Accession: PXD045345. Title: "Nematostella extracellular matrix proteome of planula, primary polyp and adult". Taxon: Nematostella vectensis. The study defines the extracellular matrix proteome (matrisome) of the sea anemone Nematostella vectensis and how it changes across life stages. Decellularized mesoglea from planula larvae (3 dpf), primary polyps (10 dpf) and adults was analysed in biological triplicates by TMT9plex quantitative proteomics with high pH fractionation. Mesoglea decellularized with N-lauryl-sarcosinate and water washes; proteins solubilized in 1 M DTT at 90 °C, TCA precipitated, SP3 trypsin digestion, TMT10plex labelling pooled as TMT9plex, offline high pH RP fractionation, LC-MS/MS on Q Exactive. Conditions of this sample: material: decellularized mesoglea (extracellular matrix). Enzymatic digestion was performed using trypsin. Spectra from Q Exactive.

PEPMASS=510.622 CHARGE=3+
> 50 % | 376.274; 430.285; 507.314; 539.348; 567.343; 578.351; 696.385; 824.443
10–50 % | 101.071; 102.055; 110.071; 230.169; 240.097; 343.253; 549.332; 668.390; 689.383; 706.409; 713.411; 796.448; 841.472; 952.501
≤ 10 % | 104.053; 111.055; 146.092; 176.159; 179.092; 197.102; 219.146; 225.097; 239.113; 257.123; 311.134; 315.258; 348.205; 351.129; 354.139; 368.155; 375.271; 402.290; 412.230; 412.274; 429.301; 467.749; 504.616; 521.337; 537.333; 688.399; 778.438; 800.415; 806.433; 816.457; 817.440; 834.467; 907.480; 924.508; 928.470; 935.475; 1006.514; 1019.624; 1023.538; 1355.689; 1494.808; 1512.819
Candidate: [+229.1629]-ISHEQQAMK[+229.1629]
Reliability: 0.99
Alternatives: none close
Modified residues: a TMT 6/10/11-plex tag on the N-terminus and a TMT 6/10/11-plex tag on K9
Formula: C60[13C]8H114N16[15N]2O19S
Theoretical neutral mass: 1528.8437 Da
Explained intensity: 85%
Cleavages seen: 8 of 8
Neutral mass: 1528.844 Da
Residues the ladder does not order: none
Assignments:
y1 376.274
y2 507.314
y3 578.351
y4 706.409
y5 834.467
b1 343.253
b2 430.285
b3 567.343
b4 696.385
b5 824.443
b6 952.501
b7 1023.538
y4-H2O 688.399
y4-NH3 689.383
y5-NH3 817.440
b2-H2O 412.274
b3-H2O 549.332
b5-H2O 806.433
b6-NH3 935.475
b6-H2O 2+ 467.749
b7-NH3 1006.514
a1 315.258
a2 402.290
a3 539.348
a4 668.390
a5 796.448
a6 924.508
parent-H2O 3+ 504.616
int(SH-CO) 197.102
int(SH) 225.097
int(QQ) 257.123
int(SHE) 354.139
Q immonium 101.071
E immonium 102.055
M immonium 104.053
H immonium 110.071
whole tag 230.169